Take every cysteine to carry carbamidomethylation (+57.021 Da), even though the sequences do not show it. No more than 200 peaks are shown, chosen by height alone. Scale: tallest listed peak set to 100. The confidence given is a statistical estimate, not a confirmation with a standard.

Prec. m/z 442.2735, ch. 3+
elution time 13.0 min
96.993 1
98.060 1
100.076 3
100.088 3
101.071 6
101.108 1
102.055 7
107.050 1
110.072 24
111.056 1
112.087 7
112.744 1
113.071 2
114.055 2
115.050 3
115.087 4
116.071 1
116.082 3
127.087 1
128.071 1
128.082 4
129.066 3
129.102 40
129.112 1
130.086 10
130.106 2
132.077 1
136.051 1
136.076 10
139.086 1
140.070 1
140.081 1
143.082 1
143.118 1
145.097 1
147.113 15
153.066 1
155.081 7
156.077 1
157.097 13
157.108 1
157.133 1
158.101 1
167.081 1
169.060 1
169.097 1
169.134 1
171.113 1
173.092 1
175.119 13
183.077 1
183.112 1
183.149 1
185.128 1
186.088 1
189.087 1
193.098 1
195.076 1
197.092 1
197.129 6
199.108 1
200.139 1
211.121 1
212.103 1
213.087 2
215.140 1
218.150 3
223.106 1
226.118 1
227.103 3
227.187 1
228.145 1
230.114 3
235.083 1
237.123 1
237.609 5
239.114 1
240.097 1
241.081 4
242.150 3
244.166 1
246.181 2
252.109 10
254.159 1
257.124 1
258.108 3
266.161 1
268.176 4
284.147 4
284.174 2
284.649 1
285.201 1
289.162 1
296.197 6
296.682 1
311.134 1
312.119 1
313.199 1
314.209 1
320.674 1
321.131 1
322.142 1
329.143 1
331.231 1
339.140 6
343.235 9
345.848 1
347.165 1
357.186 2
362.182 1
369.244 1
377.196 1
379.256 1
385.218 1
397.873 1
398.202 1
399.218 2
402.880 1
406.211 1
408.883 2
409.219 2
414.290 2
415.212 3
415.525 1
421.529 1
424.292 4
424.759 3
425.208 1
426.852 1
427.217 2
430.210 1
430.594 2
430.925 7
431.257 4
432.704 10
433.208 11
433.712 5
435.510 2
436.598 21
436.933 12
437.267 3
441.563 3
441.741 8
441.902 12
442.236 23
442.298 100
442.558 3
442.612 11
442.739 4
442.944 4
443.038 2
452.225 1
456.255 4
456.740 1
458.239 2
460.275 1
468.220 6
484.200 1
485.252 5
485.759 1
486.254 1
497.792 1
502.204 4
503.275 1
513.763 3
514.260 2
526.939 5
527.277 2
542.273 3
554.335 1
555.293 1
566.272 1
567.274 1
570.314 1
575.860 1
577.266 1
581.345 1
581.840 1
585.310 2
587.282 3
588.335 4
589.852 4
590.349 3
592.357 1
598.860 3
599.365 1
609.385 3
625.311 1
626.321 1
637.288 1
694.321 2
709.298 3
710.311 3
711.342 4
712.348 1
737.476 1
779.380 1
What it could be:
1) KRPLNKQELAK - very high
Mods: none | Molecular formula: C58H105N19O16 | Calculated mass: 1323.7987 Da | Source protein: Kinesin-like protein KIF2C (KIF2C, Q99661) | Location: 265-275 | Neutral mass: 1323.799 Da | Stretches of unproven order: P3-N5
Interpreted peaks: 101.071 [Q immonium], 101.108 [a1], 102.055 [E immonium], 112.087 [R-NH3 immonium], 129.102 [y1-H2O], 129.112 [R immonium], 130.086 [y1-NH3], 130.106 [y1-H2O 13C], 147.113 [y1], 200.139 [y2-H2O], 218.150 [y2], 268.176 [b2-NH3], 285.201 [b2], 296.682 [b5-NH3^2], 314.209 [y3-NH3], 331.231 [y3], 369.244 [b6^2], 424.759 [b7-NH3^2], 436.598 [precursor-NH3^3], 436.933 [precursor-NH3^3 13C], 437.267 [precursor-NH3^3 13C2], 460.275 [y4], 497.792 [b8^2], 554.335 [b9^2], 581.345 [b10-NH3^2], 588.335 [y5], 589.852 [b10^2], 590.349 [b10^2 13C], 592.357 [b5-NH3], 598.860 [y10^2], 599.365 [y10^2 13C], 609.385 [b5], 737.476 [b6]

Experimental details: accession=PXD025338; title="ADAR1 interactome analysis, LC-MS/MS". Sample organism: Homo sapiens. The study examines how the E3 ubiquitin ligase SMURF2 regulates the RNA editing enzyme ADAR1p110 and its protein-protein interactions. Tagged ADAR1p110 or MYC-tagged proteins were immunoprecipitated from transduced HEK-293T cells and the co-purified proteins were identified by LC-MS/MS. Experimental condition: strain: HEK-293T; material: cells. Proteins were digested with trypsin. Recorded with HCD fragmentation (instrument: Q Exactive).